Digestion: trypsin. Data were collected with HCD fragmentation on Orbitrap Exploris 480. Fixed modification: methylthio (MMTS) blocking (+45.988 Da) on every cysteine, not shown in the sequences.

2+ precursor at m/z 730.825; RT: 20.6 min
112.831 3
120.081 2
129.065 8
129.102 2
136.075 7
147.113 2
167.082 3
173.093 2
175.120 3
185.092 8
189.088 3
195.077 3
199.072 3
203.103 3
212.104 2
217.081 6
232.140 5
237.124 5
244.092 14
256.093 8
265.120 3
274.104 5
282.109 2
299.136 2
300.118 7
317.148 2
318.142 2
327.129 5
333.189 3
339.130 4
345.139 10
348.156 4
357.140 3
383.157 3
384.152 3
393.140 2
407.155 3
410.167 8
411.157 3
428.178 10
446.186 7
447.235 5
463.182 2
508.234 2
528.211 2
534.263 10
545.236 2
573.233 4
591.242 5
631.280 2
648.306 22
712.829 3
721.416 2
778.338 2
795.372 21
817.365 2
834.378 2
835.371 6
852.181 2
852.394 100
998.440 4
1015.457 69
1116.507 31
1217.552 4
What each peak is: 175.120 (y1 +R) | 232.140 (y2 +G) | 333.189 (y3 +T) | 447.235 (y4 +N) | 534.263 (y5 +S) | 648.306 (y6 +N) | 795.372 (y7 +F) | 852.394 (y8 +G) | 1015.457 (y9 +Y) | 508.234 (y9^2) | 1116.507 (y10 +T) | 1217.552 (y11 +T) | 129.065 (b2 +AG) | 244.092 (b3 +D) | 345.139 (b4 +T) | 446.186 (b5 +T) | 631.280 (y6-NH3) | 834.378 (y8-H2O) | 835.371 (y8-NH3) | 998.440 (y9-NH3) | 327.129 (b4-H2O) | 428.178 (b5-H2O) | 591.242 (b6-H2O) | 317.148 (a4) | 185.092 (internal TT-H2O) | 189.088 (internal DT-CO) | 199.072 (internal DT-H2O) | 203.103 (internal TT) | 217.081 (internal DT) | 237.124 (internal TY-CO) | 256.093 (internal GDT-H2O) | 265.120 (internal TY) | 274.104 (internal GDT) | 120.081 (imm. F) | 136.075 (imm. Y)
Best hit: AGDTTYGFNSNTGR
Certainty: high, 99%
Theoretical neutral mass: 1459.6328 Da; Backbone bonds with an ion: 12 of 13; Measured neutral mass: 1459.635 Da; Order not fixed by the main ion series: A1-G2